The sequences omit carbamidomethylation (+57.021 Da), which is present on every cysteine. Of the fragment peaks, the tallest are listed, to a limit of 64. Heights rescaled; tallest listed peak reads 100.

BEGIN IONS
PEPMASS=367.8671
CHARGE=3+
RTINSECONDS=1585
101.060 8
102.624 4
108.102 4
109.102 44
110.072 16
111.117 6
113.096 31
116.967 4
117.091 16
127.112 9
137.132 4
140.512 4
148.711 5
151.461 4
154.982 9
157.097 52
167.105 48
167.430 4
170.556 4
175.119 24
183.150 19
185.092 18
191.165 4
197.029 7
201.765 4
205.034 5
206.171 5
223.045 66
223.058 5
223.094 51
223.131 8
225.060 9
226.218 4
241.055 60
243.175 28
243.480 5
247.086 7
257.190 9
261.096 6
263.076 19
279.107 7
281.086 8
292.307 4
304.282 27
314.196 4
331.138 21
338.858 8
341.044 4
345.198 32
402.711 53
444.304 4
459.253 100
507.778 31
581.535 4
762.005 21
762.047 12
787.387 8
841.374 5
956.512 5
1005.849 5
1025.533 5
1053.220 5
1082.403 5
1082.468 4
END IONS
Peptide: SPLDNMIRR, 99%
PTMs: none; Formula: C45H80N16O14S; Calculated mass: 1100.5761 Da; Explained intensity: 33%; Source protein: Transcription factor ETV6 (ETV6, P41212); Protein's organism: Homo sapiens; Neutral mass: 1100.579 Da; Order not shown by the fragments: N5-M6, I7-R8
Ion assignments: 157.097 -> a2 | 175.119 -> y1 | 185.092 -> b2 | 314.196 -> y2-NH3 | 338.858 -> y8^3 | 345.198 -> y5^2 | 402.711 -> y6^2 | 444.304 -> y3 | 459.253 -> y7^2 | 507.778 -> y8^2 | 787.387 -> y6-NH3

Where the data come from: Derived from Homo sapiens. The sample: strain: U2OS; material: cells; extract: SUMO-modified peptides enriched; method: Q Exactive HF, fractionated; fraction: fraction 6. The digest was prepared with trypsin. Precursors were fragmented using HCD.